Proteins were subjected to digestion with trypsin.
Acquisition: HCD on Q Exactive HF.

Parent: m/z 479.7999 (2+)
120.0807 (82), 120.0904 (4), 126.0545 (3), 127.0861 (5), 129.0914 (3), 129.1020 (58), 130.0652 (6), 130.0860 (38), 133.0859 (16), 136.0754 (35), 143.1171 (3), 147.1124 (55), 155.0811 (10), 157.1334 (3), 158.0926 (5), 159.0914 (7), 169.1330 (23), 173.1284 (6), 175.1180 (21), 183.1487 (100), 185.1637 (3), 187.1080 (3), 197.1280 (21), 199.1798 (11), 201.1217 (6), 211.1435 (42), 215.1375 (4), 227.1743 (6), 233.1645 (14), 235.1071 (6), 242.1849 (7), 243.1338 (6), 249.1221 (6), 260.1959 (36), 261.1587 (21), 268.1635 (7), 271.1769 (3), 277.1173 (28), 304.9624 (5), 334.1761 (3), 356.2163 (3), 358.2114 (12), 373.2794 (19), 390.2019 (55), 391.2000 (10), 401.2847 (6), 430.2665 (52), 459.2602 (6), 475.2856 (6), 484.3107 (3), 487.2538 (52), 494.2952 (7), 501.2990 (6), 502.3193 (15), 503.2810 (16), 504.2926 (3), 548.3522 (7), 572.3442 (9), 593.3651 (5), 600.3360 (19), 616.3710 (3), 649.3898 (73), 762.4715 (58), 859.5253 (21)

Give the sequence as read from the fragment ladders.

Precursor record: m/z 479.7999 | charge 2+ | neutral mass 957.585 Da.

With water plus a proton (19.018) as the starting point, the y ladder from the C-terminus reads:
y1 147.1124: +128.0946 = K
y2 260.1959: +113.0835 = L/I
y3 373.2794: +113.0835 = L/I
y4 502.3193: +129.0399 = E
y5 649.3898: +147.0705 = F
y6 762.4715: +113.0817 = L/I
y7 859.5253: +97.0538 = P
Last y ion to MH+: 99.07 = V

This spectrum was matched to VPLFEILK, which has a computed mass of 957.590 Da. Telling L from I takes more than these masses.

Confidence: 0.99
Labelled peaks: F immonium = 120.0807, y1-H2O = 129.1020, y1-NH3 = 130.0860, y1 = 147.1124, a2 = 169.1330, internal PL-CO = 183.1487, b2 = 197.1280, internal IL-CO = 199.1798, internal PL = 211.1435, internal EI-CO = 215.1375, internal IL = 227.1743, internal LF-CO = 233.1645, y2-H2O = 242.1849, internal EI = 243.1338, internal FE-CO = 249.1221, y2 = 260.1959, internal LF = 261.1587, internal FE = 277.1173, internal EIL = 356.2163, internal PLF = 358.2114, y3 = 373.2794, internal LFE = 390.2019, y7²⁺ = 430.2665, y4-H2O = 484.3107, internal PLFE = 487.2538, y4 = 502.3193, internal LFEI = 503.2810, internal PLFEI = 600.3360, y5 = 649.3898, y6 = 762.4715, y7 = 859.5253